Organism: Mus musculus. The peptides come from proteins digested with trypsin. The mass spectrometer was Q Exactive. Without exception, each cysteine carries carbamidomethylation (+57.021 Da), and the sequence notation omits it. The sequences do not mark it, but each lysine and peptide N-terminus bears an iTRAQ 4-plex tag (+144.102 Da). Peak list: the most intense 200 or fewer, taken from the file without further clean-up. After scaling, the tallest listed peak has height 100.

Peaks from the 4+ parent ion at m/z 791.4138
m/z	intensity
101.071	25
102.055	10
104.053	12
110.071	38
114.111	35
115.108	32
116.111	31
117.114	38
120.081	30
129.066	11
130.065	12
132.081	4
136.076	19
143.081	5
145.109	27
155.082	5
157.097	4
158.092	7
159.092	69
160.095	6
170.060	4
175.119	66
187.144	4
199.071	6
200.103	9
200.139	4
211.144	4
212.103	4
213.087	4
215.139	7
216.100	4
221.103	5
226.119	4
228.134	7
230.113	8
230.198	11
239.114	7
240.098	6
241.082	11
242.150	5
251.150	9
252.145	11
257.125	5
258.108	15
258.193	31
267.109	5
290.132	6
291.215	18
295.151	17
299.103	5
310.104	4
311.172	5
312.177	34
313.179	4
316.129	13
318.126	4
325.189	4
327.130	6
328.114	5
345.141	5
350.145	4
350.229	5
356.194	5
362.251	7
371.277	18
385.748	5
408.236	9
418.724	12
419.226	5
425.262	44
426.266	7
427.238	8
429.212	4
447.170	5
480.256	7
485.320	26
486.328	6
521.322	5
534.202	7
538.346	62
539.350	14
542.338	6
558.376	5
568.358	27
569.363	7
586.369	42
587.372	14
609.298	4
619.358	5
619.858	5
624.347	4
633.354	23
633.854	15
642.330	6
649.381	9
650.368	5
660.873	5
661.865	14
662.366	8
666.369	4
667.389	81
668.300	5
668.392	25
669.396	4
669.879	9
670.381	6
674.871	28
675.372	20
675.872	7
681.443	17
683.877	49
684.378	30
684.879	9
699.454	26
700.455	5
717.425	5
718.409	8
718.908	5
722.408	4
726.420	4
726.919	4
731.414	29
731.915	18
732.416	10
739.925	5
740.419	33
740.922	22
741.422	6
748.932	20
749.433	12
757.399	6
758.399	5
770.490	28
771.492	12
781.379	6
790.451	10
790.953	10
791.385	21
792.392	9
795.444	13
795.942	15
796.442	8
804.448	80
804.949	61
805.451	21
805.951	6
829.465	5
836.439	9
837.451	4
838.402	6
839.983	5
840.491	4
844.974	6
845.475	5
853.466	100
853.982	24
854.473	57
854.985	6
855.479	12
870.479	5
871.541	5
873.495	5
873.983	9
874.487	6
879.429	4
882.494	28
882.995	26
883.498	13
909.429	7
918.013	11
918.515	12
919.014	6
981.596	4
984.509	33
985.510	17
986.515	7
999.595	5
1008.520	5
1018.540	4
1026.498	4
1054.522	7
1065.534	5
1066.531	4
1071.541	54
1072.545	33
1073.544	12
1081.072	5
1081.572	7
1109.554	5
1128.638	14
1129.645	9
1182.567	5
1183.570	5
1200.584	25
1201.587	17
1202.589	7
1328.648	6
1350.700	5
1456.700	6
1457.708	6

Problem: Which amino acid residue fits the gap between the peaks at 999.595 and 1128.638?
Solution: Spacing 129.043 -> glutamate (E), residue mass 129.043.

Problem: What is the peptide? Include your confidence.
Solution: IINTLATQEHTLQVGAQESMWEILHR [secure, 99%]

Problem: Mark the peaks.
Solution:
mz,ion
853.466,y6
667.389,y5
804.448,b13^2+
159.092,immonium W
175.119,y1
538.346,y4
804.949,b13^2+ isotope
854.473,y6 isotope
1071.541,y8
683.877,b11^2+
425.262,y3
586.369,b4
117.114,tag reporter
110.071,immonium H
114.111,tag reporter
312.177,y2
1072.545,y8 isotope
984.509,y7
740.419,b12^2+
115.108,tag reporter
258.193,b1
116.111,tag reporter
684.378,b11^2+ isotope
731.414,b12-H2O^2+
770.490,b6
882.494,b15^2+
674.871,b11-H2O^2+
568.358,b4-H2O
145.109,tag ion
882.995,b15^2+ isotope
485.320,b3
699.454,b5
1200.584,y9
101.071,immonium Q
668.392,y5 isotope
853.982,b14^2+
633.354,b10^2+
740.922,b12^2+ isotope
805.451,b13^2+ 2nd isotope
675.372,b11-H2O^2+ isotope
371.277,b2
731.915,b12-H2O^2+ isotope
681.443,b5-H2O
295.151,y2-NH3
985.510,y7 isotope
1201.587,y9 isotope
258.108,QE internal
795.942,b13-NH3^2+
633.854,b10^2+ isotope
539.350,y4 isotope
1128.638,b9
587.372,b4 isotope
795.444,b13-H2O^2+
883.498,b15^2+ 2nd isotope
316.129,WE internal
418.724,y6-NH3^2+
855.479,y6 2nd isotope
104.053,immonium M
771.492,b6 isotope
918.515,b16^2+ isotope
1073.544,y8 2nd isotope
918.013,b16^2+
230.198,a1
129.066,GA internal
732.416,b12-H2O^2+ 2nd isotope
102.055,immonium E
408.236,y3-NH3
873.983,b15-NH3^2+
649.381,y5-H2O
684.879,b11^2+ 2nd isotope
836.439,y6-NH3
1129.645,b9 isotope
200.103,AQ internal
251.150,LH internal
796.442,b13-NH3^2+ isotope
230.113,TQ internal
427.238,y6^2+
228.134,IN internal
239.114,HT internal
426.266,y3 isotope
215.139,TL internal
675.872,b11-H2O^2+ 2nd isotope
986.515,y7 2nd isotope
1202.589,y9 2nd isotope
569.363,b4-H2O isotope
1081.572,b19-NH3^2+
1054.522,y8-NH3
480.256,HTLQ internal
534.202,ESMW internal
158.092,y1-NH3
327.130,QES-H2O internal
919.014,b16^2+ 2nd isotope
844.974,b14-H2O^2+
1457.708,y12 isotope
805.951,b13^2+ 3rd isotope
1328.648,y10
741.422,b12^2+ 2nd isotope
240.098,QE-H2O internal
486.328,b3 isotope
874.487,b15-NH3^2+ isotope
160.095,immonium W isotope
1456.700,y12
290.132,MW-CO internal
1182.567,y9-H2O
1183.570,y9-H2O isotope
221.103,HT-H2O internal
356.194,QVGA internal
873.495,b15-H2O^2+
650.368,y5-NH3
419.226,y6-NH3^2+ isotope
345.141,QES internal
242.150,LQ internal
558.376,a4
267.109,EH internal
845.475,b14-H2O^2+ isotope
447.170,MWE internal
871.541,b7
999.595,b8
521.322,y4-NH3
700.455,b5 isotope
1081.072,b19-H2O^2+
257.125,GAQ internal
313.179,y2 isotope
187.144,TL-CO internal
157.097,VG internal
429.212,WEI internal
669.396,y5 2nd isotope
318.126,MW internal
200.139,IN-CO internal
216.100,NT internal
325.189,y5-H2O^2+
212.103,TQ-H2O internal
624.347,b10-H2O^2+

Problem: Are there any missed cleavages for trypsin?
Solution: The peptide contains none.

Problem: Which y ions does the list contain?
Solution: y1, y2, y3, y4, y5, y6, y7, y8, y9, y10 and y12.

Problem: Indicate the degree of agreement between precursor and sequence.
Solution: Theoretical m/z = 791.4176, thus error = -4.8 ppm.

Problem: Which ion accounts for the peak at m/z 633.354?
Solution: mz=633.354; ion=b10^2+; description=the first 10 residues (IINTLATQEH), charge 2+